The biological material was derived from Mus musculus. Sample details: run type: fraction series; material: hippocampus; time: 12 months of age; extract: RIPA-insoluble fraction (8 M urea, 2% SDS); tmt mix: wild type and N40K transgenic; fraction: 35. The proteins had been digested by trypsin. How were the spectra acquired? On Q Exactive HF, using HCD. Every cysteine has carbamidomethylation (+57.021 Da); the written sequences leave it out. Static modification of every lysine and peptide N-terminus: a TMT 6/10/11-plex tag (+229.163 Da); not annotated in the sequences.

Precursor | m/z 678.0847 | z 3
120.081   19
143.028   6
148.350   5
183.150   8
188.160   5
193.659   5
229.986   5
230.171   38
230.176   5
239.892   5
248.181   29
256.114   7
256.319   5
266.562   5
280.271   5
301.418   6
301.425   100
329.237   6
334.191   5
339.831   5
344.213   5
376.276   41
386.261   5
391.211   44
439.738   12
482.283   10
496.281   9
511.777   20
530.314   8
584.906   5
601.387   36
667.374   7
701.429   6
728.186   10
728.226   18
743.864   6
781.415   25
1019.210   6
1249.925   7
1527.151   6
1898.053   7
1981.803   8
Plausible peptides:
1. NVSHNPLLLLTPQK [99%]
PTMs: only the fixed ones; Molecular formula: C87[13C]8H160N22[15N]2O24; Monoisotopic mass: 2031.2246 Da; Error: +3.8 ppm; From protein: Cytosolic phospholipase A2 (Pla2g4a, P47713); Protein's organism: Mus musculus; Measured neutral mass: 2031.232 Da
Fragment assignments: whole tag at 230.171, b4^2+ at 334.191, b1 at 344.213, y1 at 376.276, b5^2+ at 391.211, b6^2+ at 439.738, b7^2+ at 496.281, b3 at 530.314, y3 at 601.387, b4 at 667.374, b5 at 781.415